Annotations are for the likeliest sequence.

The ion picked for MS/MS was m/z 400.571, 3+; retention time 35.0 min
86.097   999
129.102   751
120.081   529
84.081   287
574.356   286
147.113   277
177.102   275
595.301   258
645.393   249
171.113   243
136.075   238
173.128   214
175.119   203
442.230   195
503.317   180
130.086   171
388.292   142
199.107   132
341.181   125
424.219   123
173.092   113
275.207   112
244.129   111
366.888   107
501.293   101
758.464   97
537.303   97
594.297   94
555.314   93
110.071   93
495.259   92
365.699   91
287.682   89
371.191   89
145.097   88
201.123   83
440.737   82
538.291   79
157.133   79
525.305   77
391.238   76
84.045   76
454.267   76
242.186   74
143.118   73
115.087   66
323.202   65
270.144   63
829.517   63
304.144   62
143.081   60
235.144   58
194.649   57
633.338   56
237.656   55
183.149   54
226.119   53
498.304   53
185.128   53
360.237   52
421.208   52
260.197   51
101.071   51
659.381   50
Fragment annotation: {"y1 +K": 147.113, "y2 +K": 275.207, "y3 +L": 388.292, "y3++": 194.649, "y4 +D": 503.317, "y5 +A": 574.356, "y5++": 287.682, "y6 +A": 645.393, "y6++": 323.202, "y8 +AL": 829.517, "y11+++ +PTA": 366.888, "b2 +TP": 199.107, "b4 +TA": 371.191, "b5 +A": 442.230, "b6 +L": 555.314, "y1-H2O": 129.102, "y1-NH3": 130.086, "b5-H2O": 424.219, "b6-H2O": 537.303, "a2": 171.113, "int AA-CO": 115.087, "int AA": 143.081, "int TA-CO": 145.097, "int AL-CO": 157.133, "int TA": 173.092, "int AL": 185.128, "int TAA-H2O": 226.119, "int LK": 242.186, "int TAA": 244.129, "int PTA": 270.144, "int PTAA": 341.181, "int PTAAL": 454.267, "int PTAALA": 525.305, "imm. K-NH3": 84.081, "imm. L/I": 86.097}
Match: TPTAALAADLKK - 0.99
Elemental formula: C53H94N14O17; Theoretical neutral mass: 1198.6921 Da; Backbone bonds with an ion: 10 of 11; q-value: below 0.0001; Source protein: SUMO-activating enzyme subunit (A0A7M7PYL7)

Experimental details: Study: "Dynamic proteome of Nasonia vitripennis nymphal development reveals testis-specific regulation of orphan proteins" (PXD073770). In terms of species, the sample is from Nasonia vitripennis. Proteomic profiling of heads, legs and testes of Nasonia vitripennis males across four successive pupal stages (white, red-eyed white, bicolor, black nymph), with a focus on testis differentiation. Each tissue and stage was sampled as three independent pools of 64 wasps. For digestion, trypsin was used. The instrument was Q Exactive HF.